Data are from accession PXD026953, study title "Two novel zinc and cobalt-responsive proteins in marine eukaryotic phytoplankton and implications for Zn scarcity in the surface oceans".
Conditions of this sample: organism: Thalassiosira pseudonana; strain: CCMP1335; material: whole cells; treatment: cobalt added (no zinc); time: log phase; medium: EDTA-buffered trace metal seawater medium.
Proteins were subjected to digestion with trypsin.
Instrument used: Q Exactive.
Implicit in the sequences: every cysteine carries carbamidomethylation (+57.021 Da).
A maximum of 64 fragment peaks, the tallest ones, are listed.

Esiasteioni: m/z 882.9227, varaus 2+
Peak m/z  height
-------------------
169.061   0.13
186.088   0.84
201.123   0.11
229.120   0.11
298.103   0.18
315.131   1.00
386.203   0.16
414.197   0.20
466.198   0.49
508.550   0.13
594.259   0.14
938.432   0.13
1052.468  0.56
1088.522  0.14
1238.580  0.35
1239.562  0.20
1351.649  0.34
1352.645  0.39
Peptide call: GQEVLSVNGTSVQGM(+15.99)DK (near certain)
Chemical formula: C71H121N21O29S
Monoisotopic mass: 1763.8360 Da
Precursor mass error: -2.9 ppm
Matched intensity: 92%
Backbone bonds with an ion: 8 of 16
Protein match: PDZ domain-containing protein (THAPSDRAFT_21595, B8BWS4)
Location: 788-804
Order taken from the database: G1-Q2, S6-V7, G9-V12, G14-K17
Matched peaks: 466.20 y4; 594.26 y5; 938.43 y9; 1052.47 y10; 1238.58 y12; 1351.65 y13; 186.09 b2; 315.13 b3; 414.20 b4; 169.06 b2-NH3; 298.10 b3-NH3; 386.20 a4; 201.12 int. LS; 229.12 int. EV; 1352.65 y13 iso1